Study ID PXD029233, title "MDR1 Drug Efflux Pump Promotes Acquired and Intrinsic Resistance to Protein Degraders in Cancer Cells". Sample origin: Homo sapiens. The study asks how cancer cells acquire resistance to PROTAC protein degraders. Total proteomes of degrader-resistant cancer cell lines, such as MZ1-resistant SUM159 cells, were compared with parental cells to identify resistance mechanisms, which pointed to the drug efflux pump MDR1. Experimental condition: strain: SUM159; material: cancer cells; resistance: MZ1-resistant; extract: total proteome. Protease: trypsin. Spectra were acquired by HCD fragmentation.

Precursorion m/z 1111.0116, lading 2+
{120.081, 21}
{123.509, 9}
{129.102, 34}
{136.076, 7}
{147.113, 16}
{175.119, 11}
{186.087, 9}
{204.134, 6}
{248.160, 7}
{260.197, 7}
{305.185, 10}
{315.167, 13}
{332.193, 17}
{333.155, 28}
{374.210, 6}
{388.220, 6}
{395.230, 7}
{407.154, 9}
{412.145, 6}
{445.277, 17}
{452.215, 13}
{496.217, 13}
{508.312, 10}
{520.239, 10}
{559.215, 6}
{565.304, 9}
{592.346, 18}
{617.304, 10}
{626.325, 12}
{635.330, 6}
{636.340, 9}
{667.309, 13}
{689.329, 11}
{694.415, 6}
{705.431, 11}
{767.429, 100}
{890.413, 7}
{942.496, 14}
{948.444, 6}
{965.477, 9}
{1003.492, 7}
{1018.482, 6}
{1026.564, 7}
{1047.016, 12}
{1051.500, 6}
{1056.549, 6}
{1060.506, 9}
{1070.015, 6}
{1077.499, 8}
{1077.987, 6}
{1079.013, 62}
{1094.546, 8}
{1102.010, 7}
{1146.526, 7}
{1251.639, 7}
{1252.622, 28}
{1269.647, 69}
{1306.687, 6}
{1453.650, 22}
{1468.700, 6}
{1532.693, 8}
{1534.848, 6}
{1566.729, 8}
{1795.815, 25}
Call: KADC[+57.0215]TITM[+15.9949]ADSDFLALM[+15.9949]TGK [highly likely]
Formula: C92H153N23O34S3
Share of listed intensity explained: 27%
Bond coverage: 8 of 19
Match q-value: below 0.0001
Source protein: Sterol carrier protein 2 (SCP2, P22307)
Order not shown by the fragments: K1-D3, C4-I6, T7-L14
Interpreted peaks: 1079.013: parent-CH4SO 2+, 129.102: y1-H2O, 120.081: Imm-F, 147.113: y1, 452.215: y4, 315.167: b3, 689.329: b6, 305.185: y3, 636.340: y6, 565.304: y5, 1532.693: y14, 1102.010: parent-H2O 2+, 204.134: y2, 559.215: b5-NH3, 1468.700: y14-CH4SO, 388.220: y4-CH4SO